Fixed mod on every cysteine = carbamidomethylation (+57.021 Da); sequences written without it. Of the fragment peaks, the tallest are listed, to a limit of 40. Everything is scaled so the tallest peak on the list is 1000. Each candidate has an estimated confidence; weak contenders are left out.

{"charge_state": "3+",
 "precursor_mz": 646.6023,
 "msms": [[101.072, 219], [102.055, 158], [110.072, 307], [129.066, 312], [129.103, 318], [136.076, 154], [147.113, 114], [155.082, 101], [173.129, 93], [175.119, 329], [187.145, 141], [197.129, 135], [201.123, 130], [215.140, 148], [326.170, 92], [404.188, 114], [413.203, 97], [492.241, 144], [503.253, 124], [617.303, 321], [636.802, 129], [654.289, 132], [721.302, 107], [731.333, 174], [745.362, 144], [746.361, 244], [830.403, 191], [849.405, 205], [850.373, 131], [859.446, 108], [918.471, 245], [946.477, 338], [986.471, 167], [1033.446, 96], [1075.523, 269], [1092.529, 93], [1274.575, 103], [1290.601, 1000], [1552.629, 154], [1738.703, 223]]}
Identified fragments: y(1) 175.119, b(2) 129.066, y(15) 1738.703, a(2) 101.072, Imm-E 102.055, y(13) 1552.629, y(3) 492.241
Proposed peptides:
1) GAAGEGSKEDGEENDWMR - 90%
Formula: C77H116N24O33S | Theoretical neutral mass: 1936.7857 Da | Mass error: -0.3 ppm | Cleavages seen: 5 of 17 | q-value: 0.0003 | Source protein: TRAF3-interacting protein 1 C-terminal domain-containing protein (Tb10.70.7880, Q38CJ3) | Residues: 381-398 | Organism: Trypanosoma brucei | Order not shown by the fragments: G1-A2, G4-E5, G6-D15, W16-M17

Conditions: The biological material was derived from Trypanosoma brucei. Conditions of this sample: material: cells; time: bloodstream form. Proteolysis: trypsin. These spectra were measured on Q Exactive. Fragments with a clear isotope pattern were recalculated as singly charged ions.